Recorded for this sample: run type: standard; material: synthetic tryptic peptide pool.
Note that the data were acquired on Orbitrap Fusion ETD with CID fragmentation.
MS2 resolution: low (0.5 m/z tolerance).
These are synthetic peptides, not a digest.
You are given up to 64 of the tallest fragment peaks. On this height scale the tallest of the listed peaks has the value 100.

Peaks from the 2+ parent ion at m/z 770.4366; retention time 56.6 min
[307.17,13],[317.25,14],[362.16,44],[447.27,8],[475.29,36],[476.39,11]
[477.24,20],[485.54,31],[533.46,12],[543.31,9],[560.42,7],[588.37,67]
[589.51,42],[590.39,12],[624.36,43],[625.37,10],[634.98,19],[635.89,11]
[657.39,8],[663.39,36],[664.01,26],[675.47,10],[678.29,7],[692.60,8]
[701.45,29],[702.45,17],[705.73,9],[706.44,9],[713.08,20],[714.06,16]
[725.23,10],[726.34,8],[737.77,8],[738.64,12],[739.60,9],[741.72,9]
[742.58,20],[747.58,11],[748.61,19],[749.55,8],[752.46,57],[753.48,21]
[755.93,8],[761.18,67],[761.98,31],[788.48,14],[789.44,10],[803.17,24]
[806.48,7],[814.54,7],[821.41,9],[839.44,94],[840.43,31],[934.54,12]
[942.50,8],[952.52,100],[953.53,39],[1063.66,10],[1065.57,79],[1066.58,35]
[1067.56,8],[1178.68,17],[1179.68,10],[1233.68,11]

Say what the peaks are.
307.17	y2
477.24	y4
624.36	y5
752.46	y6
839.44	y7
952.52	y8
1065.57	y9
533.46	y9^2+
1178.68	y10
663.39	y11^2+
713.08	y12^2+
362.16	b3
475.29	b4
588.37	b5
701.45	b6
788.48	b7
1063.66	b9
1233.68	b11
821.41	y7-H2O
934.54	y8-H2O
447.27	a4
560.42	a5
761.18	p-H2O^2+
476.39	b4 isotope
625.37	y5 isotope
702.45	b6 isotope
753.48	y6 isotope
840.43	y7 isotope
953.53	y8 isotope
1066.58	y9 isotope
1179.68	y10 isotope

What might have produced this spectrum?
{"DVFILLSKFGIC(cam)K": "confident"}

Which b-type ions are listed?
b3, b4, b5, b6, b7, b9 and b11.